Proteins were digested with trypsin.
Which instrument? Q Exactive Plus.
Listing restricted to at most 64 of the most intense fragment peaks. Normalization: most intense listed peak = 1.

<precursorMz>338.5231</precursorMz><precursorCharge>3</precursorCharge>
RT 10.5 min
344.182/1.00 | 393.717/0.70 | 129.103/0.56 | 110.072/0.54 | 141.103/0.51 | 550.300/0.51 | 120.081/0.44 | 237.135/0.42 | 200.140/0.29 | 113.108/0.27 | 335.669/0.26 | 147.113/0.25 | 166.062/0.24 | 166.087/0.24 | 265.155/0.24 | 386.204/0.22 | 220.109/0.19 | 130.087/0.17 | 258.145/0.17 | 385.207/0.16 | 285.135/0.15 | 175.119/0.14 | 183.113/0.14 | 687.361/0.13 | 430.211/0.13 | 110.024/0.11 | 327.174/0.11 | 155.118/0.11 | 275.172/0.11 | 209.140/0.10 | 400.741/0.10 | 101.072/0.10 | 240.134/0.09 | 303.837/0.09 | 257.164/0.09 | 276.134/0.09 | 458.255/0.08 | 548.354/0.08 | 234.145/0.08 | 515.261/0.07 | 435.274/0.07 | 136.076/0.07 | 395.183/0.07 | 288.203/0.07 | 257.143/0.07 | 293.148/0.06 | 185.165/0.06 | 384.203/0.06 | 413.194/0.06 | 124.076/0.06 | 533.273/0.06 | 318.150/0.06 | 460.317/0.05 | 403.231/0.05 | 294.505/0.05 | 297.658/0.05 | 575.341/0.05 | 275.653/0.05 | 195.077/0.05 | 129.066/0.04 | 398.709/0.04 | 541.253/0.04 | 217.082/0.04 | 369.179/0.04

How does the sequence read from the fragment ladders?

Charge 3+ and m/z 338.5231 put the neutral mass of the precursor at 1012.547 Da.

y series read C-terminus first; origin at water plus a proton (19.018):
y1 147.113: +128.095 = K
y2 275.172: +128.059 = Q
y3 403.231: +128.059 = Q
y4 550.300: +147.069 = F
y5 687.361: +137.061 = H
Step from the last y ion to MH+: 326.19 = an unassigned stretch

Reading, N- to C-terminus: <326.19>HFQQK (unresolved stretches are given as masses).

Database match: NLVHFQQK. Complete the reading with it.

NLV accounts for the 326.19 gap (calc. 326.195).
Peptide mass: 1012.545 Da (calculated).

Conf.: firm, 99%
Peak identities: 101.072 imm(Q), 110.072 imm(H), 120.081 imm(F), 129.103 y_1-H2O, 130.087 y_1-NH3, 147.113 y_1, 200.140 a_2, 209.140 internal VH-CO, 237.135 internal VH, 257.164 y_2-H2O, 258.145 y_2-NH3, 275.172 y_2, 275.653 y_4(2+), 276.134 internal FQ, 285.135 internal HF, 297.658 b_5-NH3(2+), 335.669 y_5-NH3(2+), 344.182 y_5(2+), 384.203 internal VHF, 385.207 y_6-NH3(2+), 386.204 y_3-NH3, 393.717 y_6(2+), 403.231 y_3, 413.194 internal HFQ, 533.273 y_4-NH3, 541.253 internal HFQQ, 550.300 y_4, 687.361 y_5